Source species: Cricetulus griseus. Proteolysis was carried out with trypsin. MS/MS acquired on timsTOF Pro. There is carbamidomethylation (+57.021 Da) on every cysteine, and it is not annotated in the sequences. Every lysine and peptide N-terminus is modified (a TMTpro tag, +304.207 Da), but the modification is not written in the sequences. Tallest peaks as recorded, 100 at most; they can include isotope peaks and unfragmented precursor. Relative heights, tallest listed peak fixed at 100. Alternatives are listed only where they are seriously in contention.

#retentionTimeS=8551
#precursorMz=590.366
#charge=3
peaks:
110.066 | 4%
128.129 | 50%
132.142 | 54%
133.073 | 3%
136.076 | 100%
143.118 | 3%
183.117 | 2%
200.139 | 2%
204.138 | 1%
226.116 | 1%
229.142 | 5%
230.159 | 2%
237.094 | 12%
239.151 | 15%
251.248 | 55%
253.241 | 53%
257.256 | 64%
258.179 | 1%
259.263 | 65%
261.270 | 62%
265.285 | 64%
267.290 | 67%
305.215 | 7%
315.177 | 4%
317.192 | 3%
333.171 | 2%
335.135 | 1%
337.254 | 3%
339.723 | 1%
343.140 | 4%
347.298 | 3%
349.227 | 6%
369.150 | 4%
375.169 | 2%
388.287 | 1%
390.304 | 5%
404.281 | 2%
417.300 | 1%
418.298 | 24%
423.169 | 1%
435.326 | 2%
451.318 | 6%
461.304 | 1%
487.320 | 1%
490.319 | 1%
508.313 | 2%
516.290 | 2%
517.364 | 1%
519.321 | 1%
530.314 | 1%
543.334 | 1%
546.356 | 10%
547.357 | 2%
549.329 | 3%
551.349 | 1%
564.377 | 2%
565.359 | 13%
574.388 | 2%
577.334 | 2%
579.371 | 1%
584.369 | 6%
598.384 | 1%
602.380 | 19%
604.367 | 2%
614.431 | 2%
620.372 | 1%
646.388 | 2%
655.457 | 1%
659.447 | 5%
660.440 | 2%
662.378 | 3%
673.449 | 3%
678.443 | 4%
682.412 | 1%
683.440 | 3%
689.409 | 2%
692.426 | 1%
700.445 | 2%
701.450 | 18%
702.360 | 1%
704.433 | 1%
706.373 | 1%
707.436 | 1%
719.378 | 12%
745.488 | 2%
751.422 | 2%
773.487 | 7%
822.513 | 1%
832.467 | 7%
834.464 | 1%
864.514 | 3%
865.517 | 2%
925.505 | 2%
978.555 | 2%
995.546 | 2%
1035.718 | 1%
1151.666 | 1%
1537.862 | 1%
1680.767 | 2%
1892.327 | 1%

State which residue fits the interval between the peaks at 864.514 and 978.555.
The interval measures 114.041 and matches asparagine (N), residue mass 114.043.

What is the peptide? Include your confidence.
#1 LPSVYNLINK (confident, 99%)

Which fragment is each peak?
  451.32 y(1)
  565.36 y(2)
  678.44 y(3)
  339.72 y(3)^2+
  418.30 b(1)
  602.38 b(3)
  701.45 b(4)
  864.51 b(5)
  978.56 b(6)
  683.44 b(4)-18
  390.30 a(1)
  574.39 a(3)
  673.45 a(4)
  136.08 imm Y
  305.22 tag ion
  128.13 reporter
  132.14 reporter
  865.52 b(5) isotope